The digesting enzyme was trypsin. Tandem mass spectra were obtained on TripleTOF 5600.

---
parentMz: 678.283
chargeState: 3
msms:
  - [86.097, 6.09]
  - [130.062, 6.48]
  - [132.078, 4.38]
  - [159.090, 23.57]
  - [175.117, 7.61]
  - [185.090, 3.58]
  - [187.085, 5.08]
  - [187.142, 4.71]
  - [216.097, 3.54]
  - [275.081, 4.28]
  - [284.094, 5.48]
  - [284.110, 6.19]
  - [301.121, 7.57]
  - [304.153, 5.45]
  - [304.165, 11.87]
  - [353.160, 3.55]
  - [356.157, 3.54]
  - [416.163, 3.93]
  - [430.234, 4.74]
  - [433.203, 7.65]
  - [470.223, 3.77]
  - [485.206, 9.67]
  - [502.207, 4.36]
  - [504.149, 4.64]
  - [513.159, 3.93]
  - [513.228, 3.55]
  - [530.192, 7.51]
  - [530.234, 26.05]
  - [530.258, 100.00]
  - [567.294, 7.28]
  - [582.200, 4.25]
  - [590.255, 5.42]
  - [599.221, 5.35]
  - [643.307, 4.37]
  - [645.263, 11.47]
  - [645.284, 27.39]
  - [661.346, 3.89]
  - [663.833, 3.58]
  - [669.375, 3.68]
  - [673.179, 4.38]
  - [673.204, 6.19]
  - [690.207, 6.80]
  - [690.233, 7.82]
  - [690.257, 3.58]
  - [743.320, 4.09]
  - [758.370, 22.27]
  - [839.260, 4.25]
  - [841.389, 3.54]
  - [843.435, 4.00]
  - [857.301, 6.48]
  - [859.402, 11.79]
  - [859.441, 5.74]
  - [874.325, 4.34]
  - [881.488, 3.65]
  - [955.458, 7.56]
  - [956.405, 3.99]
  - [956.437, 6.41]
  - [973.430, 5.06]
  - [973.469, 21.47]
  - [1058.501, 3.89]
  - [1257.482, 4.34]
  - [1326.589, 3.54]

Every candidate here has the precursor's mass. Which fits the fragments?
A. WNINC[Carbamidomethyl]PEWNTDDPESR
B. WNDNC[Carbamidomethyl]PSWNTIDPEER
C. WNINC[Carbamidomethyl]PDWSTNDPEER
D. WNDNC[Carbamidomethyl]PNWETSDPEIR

Candidate B.

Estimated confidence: high
Peak identities:
ion	m/z
immonium L/I	86.097
immonium W	159.090
y1	175.117
internal-NT	216.097
internal-NC[Carbamidomethyl]	275.081
y2	304.165
b3	416.163
y3	433.203
a4	502.207
internal-NDNC[Carbamidomethyl]	504.149
y4-17	513.228
b4	530.192
y4	530.258
y5	645.284
b5-17	673.204
b5	690.233
y12-18^2+	743.320
y6	758.370
y7-18	841.389
b7-17	857.301
y7	859.402
b7	874.325
y8-18	955.458
y8-17	956.437
y8	973.469
b10-18	1257.482
y11-17	1326.589